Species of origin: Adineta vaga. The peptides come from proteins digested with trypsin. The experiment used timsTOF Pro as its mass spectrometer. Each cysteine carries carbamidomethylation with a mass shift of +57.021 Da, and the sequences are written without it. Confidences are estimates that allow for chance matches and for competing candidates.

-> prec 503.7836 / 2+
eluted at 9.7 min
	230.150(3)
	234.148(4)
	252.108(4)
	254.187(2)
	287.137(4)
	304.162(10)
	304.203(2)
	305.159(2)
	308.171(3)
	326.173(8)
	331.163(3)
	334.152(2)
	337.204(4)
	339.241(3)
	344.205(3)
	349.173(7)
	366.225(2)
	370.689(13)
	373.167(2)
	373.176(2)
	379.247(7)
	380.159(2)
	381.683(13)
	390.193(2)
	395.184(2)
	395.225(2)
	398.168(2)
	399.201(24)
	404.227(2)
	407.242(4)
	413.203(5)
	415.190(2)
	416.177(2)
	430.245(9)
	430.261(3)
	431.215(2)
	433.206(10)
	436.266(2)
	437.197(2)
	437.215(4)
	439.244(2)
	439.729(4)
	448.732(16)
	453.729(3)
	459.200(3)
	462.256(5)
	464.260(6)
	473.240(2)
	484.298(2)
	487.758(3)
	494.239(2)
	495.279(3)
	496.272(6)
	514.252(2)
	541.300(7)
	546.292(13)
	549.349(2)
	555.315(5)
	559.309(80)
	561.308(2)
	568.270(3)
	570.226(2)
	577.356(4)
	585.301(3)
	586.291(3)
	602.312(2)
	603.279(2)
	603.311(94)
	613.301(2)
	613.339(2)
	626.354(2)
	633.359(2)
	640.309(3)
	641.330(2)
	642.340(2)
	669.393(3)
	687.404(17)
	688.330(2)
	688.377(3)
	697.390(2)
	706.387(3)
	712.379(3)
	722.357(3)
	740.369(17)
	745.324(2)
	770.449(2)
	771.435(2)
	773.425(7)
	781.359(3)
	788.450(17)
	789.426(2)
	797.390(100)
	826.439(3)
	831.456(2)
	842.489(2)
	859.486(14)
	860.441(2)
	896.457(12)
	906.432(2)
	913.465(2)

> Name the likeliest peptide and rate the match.
FATKPIDSK
P(correct): 0.99

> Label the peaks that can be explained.
- y2, 234.148
- y3, 349.173
- y4, 462.256
- y5, 559.309
- y6, 687.404
- y6(2+), 344.205
- y7, 788.450
- y8, 859.486
- y8(2+), 430.245
- b7, 773.425
- b8, 860.441
- y3-18, 331.163
- y5-18, 541.300
- y6-18, 669.393
- y7-18, 770.449
- y7-17, 771.435
- internal-PID, 326.173
- internal-KPI, 339.241
- internal-PIDS, 413.203